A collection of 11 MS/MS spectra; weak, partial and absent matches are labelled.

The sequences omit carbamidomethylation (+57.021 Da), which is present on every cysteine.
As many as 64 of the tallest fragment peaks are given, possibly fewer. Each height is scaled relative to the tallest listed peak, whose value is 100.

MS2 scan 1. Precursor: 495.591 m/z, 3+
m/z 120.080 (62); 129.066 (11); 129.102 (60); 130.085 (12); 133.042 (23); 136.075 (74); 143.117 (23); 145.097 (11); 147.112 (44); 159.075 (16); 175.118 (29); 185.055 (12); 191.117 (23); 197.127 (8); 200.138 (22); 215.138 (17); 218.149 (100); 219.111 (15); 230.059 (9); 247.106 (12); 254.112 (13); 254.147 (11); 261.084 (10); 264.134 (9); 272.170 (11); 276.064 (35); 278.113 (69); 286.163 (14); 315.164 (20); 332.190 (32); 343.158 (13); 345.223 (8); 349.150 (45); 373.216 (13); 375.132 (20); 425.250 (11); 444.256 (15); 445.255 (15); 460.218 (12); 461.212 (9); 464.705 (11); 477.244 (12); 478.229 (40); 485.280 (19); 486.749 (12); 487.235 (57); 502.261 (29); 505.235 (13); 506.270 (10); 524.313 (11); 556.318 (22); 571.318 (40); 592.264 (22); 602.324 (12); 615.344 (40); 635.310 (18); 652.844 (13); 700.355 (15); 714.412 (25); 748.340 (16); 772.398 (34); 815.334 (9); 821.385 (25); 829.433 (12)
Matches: unknown

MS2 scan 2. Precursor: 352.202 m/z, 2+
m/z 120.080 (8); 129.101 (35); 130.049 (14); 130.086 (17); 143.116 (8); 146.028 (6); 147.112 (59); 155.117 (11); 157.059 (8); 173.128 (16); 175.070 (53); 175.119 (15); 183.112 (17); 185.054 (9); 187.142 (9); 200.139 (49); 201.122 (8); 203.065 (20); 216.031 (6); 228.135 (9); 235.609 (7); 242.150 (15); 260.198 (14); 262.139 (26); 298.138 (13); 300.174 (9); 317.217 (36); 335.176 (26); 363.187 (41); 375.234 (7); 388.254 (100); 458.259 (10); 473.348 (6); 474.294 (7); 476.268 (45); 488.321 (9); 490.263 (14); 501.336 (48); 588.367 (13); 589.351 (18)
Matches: {"DSIAGIK": "confident"}
Theoretical neutral mass: 702.3912 Da
Explained intensity: 56%
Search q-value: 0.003
Residues whose order the peaks leave open: none
Interpreted peaks: 129.101 -> y1-H2O+, 130.086 -> y1-NH3+, 147.112 -> y1+, 173.128 -> SI-CO internal, 175.070 -> a2+, 183.112 -> SI-H2O internal, 185.054 -> b2-H2O+, 201.122 -> SI internal, 203.065 -> b2+, 242.150 -> IAG internal, 260.198 -> y2+, 298.138 -> b3-H2O+, 317.217 -> y3+, 388.254 -> y4+, 501.336 -> y5+, 588.367 -> y6+

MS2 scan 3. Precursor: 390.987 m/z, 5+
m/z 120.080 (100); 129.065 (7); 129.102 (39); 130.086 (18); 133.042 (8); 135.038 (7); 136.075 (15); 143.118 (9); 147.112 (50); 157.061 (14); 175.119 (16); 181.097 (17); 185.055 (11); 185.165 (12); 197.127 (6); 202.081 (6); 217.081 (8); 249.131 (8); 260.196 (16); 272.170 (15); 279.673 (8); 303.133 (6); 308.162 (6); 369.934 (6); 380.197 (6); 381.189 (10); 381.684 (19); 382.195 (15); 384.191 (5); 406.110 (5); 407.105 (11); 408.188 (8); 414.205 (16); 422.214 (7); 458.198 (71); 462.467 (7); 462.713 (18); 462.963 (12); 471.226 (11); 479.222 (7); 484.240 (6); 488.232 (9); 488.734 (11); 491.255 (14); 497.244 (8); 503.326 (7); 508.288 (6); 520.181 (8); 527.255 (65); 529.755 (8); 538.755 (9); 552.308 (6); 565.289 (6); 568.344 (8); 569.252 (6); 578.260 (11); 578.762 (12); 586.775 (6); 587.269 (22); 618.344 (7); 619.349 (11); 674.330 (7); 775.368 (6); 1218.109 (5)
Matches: unidentified

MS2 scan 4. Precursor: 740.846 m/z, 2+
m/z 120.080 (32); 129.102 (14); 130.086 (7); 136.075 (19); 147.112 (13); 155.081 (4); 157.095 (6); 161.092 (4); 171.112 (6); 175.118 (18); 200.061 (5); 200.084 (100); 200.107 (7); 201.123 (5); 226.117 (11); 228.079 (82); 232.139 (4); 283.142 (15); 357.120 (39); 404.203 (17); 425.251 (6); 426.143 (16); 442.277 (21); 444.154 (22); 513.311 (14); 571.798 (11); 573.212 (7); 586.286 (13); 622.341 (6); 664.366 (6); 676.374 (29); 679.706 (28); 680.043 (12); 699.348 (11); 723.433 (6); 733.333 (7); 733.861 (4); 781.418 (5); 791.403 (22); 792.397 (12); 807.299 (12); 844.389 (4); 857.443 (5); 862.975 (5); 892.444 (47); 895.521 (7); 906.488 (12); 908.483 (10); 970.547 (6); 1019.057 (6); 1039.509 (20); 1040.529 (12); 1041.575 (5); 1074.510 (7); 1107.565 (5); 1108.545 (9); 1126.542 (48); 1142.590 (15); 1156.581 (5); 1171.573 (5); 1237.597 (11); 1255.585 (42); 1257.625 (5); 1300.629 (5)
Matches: unknown

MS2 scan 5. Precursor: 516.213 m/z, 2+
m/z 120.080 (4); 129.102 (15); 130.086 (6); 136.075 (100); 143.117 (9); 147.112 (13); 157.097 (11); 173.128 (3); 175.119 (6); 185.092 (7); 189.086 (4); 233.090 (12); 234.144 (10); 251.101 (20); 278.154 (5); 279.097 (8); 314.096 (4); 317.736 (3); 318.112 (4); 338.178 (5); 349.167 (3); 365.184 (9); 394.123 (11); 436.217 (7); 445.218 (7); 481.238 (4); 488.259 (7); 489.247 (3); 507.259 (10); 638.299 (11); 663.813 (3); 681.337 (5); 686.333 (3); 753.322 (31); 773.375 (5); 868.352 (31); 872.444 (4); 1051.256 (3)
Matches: {"YDDMAASMK": "fairly confident"}
Theoretical neutral mass: 1030.4100 Da
Explained intensity: 70%
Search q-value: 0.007
Residues whose order the peaks leave open: none
Interpreted peaks: 129.102 -> y1-H2O+, 130.086 -> y1-NH3+, 136.075 -> Imm-Y, 147.112 -> y1+, 251.101 -> a2+, 278.154 -> y2+, 279.097 -> b2+, 318.112 -> DMA internal, 365.184 -> y3+, 394.123 -> b3+, 436.217 -> y4+, 489.247 -> y5-H2O+, 507.259 -> y5+, 638.299 -> y6+, 753.322 -> y7+, 868.352 -> y8+

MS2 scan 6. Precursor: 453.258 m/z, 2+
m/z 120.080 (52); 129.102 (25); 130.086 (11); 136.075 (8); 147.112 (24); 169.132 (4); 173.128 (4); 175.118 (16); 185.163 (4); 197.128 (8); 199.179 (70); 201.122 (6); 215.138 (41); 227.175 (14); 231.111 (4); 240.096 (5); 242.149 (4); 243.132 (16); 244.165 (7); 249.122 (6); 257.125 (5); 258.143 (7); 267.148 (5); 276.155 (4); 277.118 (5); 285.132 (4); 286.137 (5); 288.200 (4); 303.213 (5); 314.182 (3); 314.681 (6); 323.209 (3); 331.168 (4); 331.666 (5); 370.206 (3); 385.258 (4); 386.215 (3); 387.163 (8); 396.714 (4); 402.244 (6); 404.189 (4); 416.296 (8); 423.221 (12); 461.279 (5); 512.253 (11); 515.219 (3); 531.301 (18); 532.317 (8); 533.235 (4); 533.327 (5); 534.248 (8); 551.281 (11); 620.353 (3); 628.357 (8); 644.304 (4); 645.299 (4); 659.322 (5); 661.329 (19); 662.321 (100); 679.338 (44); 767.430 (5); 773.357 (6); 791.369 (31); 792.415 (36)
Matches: {"LLQQFEK": "confident"}
Theoretical neutral mass: 904.5018 Da
Explained intensity: 61%
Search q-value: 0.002
Residues whose order the peaks leave open: none
Interpreted peaks: 120.080 -> Imm-F, 129.102 -> y1-H2O+, 130.086 -> y1-NH3+, 147.112 -> y1+, 199.179 -> a2+, 227.175 -> b2+, 242.149 -> LQ internal, 249.122 -> FE-CO internal, 257.125 -> QQ internal, 258.143 -> y2-H2O+, 276.155 -> y2+, 277.118 -> FE internal, 331.168 -> y5-H2O++, 370.206 -> LQQ internal, 396.714 -> y6++, 404.189 -> QQF internal, 423.221 -> y3+, 533.235 -> QQFE internal, 534.248 -> y4-NH3+, 551.281 -> y4+, 661.329 -> y5-H2O+, 662.321 -> y5-NH3+, 679.338 -> y5+, 792.415 -> y6+

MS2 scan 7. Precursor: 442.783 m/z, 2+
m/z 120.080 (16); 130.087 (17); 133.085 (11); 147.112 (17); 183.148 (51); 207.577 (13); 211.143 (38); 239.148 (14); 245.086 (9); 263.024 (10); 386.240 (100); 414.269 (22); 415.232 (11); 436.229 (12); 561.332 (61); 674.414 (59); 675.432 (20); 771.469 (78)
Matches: {"IPLFGPLK": "fairly confident"}
Theoretical neutral mass: 883.5531 Da
Explained intensity: 84%
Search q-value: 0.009
Residues whose order the peaks leave open: G5-L7
Interpreted peaks: 120.080 -> Imm-F, 130.087 -> y1-NH3+, 147.112 -> y1+, 183.148 -> a2+, 211.143 -> b2+, 386.240 -> y7++, 414.269 -> y4+, 415.232 -> PLFG internal, 561.332 -> y5+, 674.414 -> y6+, 771.469 -> y7+

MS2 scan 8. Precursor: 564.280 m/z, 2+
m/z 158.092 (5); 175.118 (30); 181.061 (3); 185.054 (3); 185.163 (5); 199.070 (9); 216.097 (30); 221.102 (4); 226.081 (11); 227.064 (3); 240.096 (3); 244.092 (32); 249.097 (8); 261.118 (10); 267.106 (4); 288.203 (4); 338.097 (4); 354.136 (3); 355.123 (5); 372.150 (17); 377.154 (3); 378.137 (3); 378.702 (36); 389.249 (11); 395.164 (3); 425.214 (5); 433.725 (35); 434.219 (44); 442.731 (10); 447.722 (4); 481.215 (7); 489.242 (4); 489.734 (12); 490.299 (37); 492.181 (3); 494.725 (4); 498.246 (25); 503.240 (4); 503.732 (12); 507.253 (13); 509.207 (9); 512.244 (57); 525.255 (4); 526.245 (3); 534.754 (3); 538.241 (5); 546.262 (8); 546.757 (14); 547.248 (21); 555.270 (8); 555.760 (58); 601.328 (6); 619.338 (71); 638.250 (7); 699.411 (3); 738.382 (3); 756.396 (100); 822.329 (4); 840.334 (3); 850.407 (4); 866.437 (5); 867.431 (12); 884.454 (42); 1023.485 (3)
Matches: {"NEQPGRPSSR": "tentative"}
Interpreted peaks: 158.092 -> y1-NH3+, 175.118 -> y1+, 216.097 -> a2+, 226.081 -> b2-H2O+, 227.064 -> b2-NH3+, 244.092 -> b2+, 354.136 -> b3-H2O+, 355.123 -> b3-NH3+, 372.150 -> b3+, 378.702 -> y7++, 433.725 -> y8-H2O++, 434.219 -> y8-NH3++, 442.731 -> y8++, 498.246 -> y9-H2O++, 507.253 -> y9++, 509.207 -> b5-NH3+, 555.270 -> prec-H2O++, 555.760 -> prec-NH3++, 738.382 -> y7-H2O+, 756.396 -> y7+, 866.437 -> y8-H2O+, 867.431 -> y8-NH3+, 884.454 -> y8+

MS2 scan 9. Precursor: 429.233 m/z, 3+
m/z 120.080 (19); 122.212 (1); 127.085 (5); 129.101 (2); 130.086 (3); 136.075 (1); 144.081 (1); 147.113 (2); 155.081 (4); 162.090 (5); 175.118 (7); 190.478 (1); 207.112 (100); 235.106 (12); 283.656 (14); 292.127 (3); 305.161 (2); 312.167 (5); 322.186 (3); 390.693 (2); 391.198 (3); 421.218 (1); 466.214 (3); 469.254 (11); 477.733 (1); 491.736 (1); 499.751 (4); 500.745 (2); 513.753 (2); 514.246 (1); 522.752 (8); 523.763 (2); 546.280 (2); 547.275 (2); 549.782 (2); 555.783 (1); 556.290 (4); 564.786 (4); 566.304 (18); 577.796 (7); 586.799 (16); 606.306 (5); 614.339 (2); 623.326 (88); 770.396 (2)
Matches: no peptide assigned

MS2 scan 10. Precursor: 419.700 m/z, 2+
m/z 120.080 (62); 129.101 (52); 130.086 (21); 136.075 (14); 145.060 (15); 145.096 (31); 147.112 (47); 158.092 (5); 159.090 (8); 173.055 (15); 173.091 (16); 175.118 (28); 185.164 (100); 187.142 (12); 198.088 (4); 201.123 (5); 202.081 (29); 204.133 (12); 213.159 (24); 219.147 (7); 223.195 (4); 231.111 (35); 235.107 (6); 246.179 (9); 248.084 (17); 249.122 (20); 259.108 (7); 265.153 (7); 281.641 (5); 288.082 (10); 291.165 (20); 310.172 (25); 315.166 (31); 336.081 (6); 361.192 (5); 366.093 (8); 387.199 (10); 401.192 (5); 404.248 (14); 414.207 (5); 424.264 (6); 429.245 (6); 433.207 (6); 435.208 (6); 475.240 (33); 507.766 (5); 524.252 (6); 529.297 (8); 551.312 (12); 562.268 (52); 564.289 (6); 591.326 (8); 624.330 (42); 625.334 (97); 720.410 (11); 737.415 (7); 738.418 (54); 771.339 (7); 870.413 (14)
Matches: {"DGDFLSGK": "fairly confident"}
Theoretical neutral mass: 837.3868 Da
Explained intensity: 24%
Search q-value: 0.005
Residues whose order the peaks leave open: D1-G2
Interpreted peaks: 120.080 -> Imm-F, 129.101 -> y1-H2O+, 130.086 -> y1-NH3+, 145.060 -> a2+, 147.112 -> y1+, 173.055 -> b2+, 204.133 -> y2+, 288.082 -> b3+, 291.165 -> y3+, 404.248 -> y4+, 551.312 -> y5+

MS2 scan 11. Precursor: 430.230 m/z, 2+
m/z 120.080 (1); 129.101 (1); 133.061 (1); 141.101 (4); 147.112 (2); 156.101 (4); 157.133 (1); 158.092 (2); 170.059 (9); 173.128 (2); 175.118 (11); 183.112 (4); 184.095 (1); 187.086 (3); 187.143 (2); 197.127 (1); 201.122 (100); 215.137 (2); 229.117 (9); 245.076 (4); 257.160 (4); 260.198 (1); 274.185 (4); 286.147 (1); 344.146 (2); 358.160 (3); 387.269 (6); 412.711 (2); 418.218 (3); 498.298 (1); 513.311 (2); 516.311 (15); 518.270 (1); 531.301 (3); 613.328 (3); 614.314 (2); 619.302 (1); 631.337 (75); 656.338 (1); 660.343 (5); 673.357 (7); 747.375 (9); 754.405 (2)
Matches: {"DIDELVR": "fairly confident"}
Theoretical neutral mass: 858.4447 Da
Explained intensity: 75%
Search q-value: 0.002
Residues whose order the peaks leave open: D1-I2
Interpreted peaks: 158.092 -> y1-NH3+, 175.118 -> y1+, 201.122 -> a2+, 229.117 -> b2+, 245.076 -> DE internal, 257.160 -> y2-NH3+, 274.185 -> y2+, 344.146 -> b3+, 358.160 -> IDE internal, 387.269 -> y3+, 498.298 -> y4-H2O+, 516.311 -> y4+, 613.328 -> y5-H2O+, 614.314 -> y5-NH3+, 631.337 -> y5+

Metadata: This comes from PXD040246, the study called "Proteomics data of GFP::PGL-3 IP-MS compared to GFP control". Taxonomy: Caenorhabditis elegans. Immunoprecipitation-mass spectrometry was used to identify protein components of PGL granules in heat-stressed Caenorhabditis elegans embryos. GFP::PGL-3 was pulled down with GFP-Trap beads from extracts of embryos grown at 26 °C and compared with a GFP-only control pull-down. Experimental condition: material: embryos; treatment: heat stress (26 °C); extract: GFP-Trap immunoprecipitation. Digestion of the proteins employed trypsin. Recorded with HCD fragmentation (instrument: Orbitrap Exploris 480).